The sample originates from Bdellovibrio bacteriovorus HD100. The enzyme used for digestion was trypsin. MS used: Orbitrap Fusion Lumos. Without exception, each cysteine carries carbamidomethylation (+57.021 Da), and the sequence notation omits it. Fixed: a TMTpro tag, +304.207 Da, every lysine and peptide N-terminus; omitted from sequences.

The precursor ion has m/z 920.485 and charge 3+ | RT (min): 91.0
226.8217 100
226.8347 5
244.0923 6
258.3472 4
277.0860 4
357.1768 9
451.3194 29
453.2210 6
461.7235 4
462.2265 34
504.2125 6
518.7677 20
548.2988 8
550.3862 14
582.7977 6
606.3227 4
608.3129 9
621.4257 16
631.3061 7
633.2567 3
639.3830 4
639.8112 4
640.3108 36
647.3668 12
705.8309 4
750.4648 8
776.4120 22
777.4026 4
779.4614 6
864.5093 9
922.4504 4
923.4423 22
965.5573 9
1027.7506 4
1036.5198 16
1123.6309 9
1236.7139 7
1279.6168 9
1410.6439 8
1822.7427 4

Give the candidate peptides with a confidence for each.
* AGDVEM(+15.99)LQDMILSATNEAVK	very strong

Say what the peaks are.
451.3194,y1 +K
550.3862,y2 +V
621.4257,y3 +A
750.4648,y4 +E
864.5093,y5 +N
965.5573,y6 +T
1123.6309,y8 +SA
1236.7139,y9 +L
548.2988,b3 +AGD
647.3668,b4 +V
776.4120,b5 +E
923.4423,b6 +M(+15.99)
1036.5198,b7 +L
1279.6168,b9 +QD
1410.6439,b10 +M
244.0923,QD internal
277.0860,EM(+15.99) internal
357.1768,LQD internal
504.2125,M(+15.99)LQD internal